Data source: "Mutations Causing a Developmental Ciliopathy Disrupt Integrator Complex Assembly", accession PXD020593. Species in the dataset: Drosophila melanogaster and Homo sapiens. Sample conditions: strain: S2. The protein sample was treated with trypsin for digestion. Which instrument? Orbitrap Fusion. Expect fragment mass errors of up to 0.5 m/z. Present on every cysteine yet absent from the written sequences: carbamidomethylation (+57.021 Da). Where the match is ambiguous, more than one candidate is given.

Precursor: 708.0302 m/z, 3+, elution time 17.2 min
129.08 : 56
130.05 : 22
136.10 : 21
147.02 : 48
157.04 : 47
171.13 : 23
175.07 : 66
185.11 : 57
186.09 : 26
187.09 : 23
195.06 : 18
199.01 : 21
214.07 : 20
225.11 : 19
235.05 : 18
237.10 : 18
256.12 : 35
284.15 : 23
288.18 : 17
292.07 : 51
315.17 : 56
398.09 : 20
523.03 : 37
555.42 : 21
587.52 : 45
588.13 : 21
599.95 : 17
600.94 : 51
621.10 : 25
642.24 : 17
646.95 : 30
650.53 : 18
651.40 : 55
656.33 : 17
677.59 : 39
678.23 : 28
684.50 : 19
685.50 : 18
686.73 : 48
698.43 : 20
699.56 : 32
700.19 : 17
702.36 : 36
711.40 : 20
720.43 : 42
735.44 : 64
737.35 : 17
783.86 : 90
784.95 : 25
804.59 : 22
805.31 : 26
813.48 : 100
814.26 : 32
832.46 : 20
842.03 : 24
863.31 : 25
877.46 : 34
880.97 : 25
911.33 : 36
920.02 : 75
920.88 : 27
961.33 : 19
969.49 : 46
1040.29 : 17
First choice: AALLAADAAPKDNDGGDAAVPAK
Confidence: 90%
Chemical formula: C90H148N26O33
Calculated mass: 2121.0702 Da
Error: -0.7 ppm
Cleavages seen: 8 of 22
Order not fixed by the main ion series: A2-L3, A6-A9, P10-D17, A18-V20, P21-A22
Ion assignments: 129.08 is y1-H2O; 147.02 is y1; 256.12 is b3; 315.17 is y3; 677.59 is y14(2+); 684.50 is y22(3+); 702.36 is precursor-H2O(3+); 711.40 is y8-NH3; 783.86 is b17(2+); 842.03 is y18(2+); 877.46 is y19(2+)